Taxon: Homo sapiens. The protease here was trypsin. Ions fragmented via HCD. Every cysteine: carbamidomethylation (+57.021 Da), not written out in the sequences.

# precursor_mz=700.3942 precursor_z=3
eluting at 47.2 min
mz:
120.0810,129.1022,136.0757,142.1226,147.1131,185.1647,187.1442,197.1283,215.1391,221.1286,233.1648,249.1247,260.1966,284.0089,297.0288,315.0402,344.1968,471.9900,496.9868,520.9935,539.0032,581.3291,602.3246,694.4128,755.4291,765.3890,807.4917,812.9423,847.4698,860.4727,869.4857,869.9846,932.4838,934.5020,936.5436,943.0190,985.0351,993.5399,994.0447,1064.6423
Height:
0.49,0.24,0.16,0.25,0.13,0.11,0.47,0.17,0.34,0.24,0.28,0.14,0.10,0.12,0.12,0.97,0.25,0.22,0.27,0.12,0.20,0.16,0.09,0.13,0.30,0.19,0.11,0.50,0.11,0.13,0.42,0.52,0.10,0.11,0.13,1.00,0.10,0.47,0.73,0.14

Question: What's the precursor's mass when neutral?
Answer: The value is 2098.161 Da, the product of (m/z − 1.00728) and 3.

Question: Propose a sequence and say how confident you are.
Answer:
* ITFIDSETKKELLGTYIK [high, 99%]

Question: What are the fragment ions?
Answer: {"y1": 147.1131, "y2": 260.1966, "y5": 581.3291, "y6": 694.4128, "y7": 807.4917, "y8": 936.5436, "y9": 1064.6423, "y13^2": 755.4291, "y14^2": 812.9423, "y15^2": 869.4857, "y16^2": 943.0190, "y17^2": 993.5399, "b2": 215.1391, "y1-H2O": 129.1022, "y15-H2O^2": 860.4727, "y16-NH3^2": 934.5020, "y17-NH3^2": 985.0351, "b2-H2O": 197.1283, "b3-H2O": 344.1968, "a2": 187.1442, "internal TF-CO": 221.1286, "internal TF": 249.1247, "immonium F": 120.0810, "immonium Y": 136.0757, "y15^2 isotope": 869.9846, "y17^2 isotope": 994.0447}

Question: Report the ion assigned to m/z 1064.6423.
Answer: The ion at m/z 1064.6423 is y9, corresponding to the last 9 residues (KELLGTYIK), charge 1+.

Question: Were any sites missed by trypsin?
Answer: Missed sites: 2, after K9 and K10.

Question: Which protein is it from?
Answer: Serine/threonine-protein kinase 35 (STK35, Q8TDR2), residues 451 to 468.

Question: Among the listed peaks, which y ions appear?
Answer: y1, y2, y5, y6, y7, y8, y9, y13, y14, y15, y16 and y17.